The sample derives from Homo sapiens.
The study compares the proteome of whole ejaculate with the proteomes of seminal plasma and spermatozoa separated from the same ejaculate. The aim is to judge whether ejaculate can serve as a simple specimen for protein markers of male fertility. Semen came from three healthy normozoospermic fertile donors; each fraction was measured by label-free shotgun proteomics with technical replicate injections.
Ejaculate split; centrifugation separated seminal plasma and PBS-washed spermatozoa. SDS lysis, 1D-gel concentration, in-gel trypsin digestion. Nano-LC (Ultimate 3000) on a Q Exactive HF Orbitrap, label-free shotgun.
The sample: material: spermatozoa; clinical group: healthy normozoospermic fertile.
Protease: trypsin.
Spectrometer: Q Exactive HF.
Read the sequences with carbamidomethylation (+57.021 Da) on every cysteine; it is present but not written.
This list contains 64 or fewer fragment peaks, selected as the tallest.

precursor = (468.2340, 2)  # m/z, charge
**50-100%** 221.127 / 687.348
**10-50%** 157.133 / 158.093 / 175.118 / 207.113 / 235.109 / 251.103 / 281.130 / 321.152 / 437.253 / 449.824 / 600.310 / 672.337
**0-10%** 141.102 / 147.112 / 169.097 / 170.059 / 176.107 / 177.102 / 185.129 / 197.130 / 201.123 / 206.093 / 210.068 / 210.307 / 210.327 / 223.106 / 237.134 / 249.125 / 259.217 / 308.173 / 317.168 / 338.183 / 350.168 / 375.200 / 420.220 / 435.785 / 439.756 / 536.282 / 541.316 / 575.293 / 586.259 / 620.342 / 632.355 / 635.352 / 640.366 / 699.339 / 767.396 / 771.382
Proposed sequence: TFSYVYR (0.99)
Formula: C45H62N10O12; Calculated mass: 934.4549 Da; Precursor error: -1.5 ppm; Intensity explained: 57%; Bonds covered: 5 of 6; Protein match: Ropporin-1-like protein (ROPN1L, Q96C74); Location: 167-173; Protein's organism: Homo sapiens; Measured neutral mass: 934.453 Da
Marked peaks: 175.12 [y1], 338.18 [y2], 437.25 [y3], 600.31 [y4], 687.35 [y5], 249.13 [b2], 158.09 [y1-NH3], 321.15 [y2-NH3], 420.22 [y3-NH3], 221.13 [a2], 207.11 [internal FS-CO], 235.11 [internal FS], 251.10 [internal SY]